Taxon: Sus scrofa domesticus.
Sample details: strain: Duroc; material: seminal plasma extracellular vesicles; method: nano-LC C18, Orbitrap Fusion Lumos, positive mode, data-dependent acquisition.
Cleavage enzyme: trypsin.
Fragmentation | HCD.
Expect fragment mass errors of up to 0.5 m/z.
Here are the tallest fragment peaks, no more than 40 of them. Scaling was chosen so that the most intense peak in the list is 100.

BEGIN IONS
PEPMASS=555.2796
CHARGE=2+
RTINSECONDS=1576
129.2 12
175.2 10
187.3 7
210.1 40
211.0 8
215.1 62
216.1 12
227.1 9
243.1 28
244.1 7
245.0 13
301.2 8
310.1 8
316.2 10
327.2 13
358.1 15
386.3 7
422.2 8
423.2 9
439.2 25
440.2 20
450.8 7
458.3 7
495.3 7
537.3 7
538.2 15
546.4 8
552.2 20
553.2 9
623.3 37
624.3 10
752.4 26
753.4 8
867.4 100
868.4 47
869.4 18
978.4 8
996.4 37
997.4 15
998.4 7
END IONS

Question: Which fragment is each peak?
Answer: 175.2 y1 +R | 439.2 y3 +YT | 552.2 y4 +L | 623.3 y5 +A | 752.4 y6 +E | 867.4 y7 +D | 996.4 y8 +E | 243.1 b2 +LE | 358.1 b3 +D | 422.2 y3-NH3 | 978.4 y8-H2O | 215.1 a2 | 546.4 precursor-H2O 2+ | 553.2 y4 iso1 | 624.3 y5 iso1 | 753.4 y6 iso1 | 868.4 y7 iso1 | 997.4 y8 iso1

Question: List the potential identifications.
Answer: LEDEALYTR (confidence 0.99)

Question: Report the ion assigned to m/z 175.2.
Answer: At m/z 175.2 the ion is y1, which denotes the last residue (R), charge 1+.

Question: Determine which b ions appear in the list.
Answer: b2 and b3.